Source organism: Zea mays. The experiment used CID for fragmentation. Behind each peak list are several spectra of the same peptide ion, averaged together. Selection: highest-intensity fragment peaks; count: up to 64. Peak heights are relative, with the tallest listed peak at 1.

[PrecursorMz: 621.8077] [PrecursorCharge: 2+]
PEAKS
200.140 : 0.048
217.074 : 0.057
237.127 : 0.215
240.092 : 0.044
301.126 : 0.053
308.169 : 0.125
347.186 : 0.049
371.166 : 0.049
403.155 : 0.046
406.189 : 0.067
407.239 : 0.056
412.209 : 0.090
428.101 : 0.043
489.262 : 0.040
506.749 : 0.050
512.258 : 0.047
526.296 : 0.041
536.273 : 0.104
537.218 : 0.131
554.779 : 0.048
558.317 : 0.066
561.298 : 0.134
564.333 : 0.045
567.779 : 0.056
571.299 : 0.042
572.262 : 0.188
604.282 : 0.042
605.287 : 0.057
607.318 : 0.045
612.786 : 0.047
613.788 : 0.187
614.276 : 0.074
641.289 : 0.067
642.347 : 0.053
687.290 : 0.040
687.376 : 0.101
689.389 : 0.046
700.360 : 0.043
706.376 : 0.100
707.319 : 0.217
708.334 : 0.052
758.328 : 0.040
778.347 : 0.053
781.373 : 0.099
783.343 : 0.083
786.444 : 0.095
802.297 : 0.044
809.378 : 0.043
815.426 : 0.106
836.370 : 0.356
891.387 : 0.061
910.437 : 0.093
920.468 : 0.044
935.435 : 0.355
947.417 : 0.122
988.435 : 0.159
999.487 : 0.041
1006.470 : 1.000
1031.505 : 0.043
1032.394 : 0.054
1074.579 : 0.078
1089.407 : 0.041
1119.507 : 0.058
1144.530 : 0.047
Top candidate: VHAVEAVMAC[Carbamidomethyl]R, 0.99
Mods: carbamidomethylation on C10
Peak identities: 237.127: b2 | 308.169: b3 | 406.189: y3 | 407.239: b4 | 536.273: b5 | 537.218: y4 | 572.262: y10^2 | 607.318: b6 | 612.786: precursor-H2O^2 | 706.376: b7 | 707.319: y6 | 708.334: y6 isotope | 836.370: y7 | 935.435: y8 | 988.435: y9-H2O | 1006.470: y9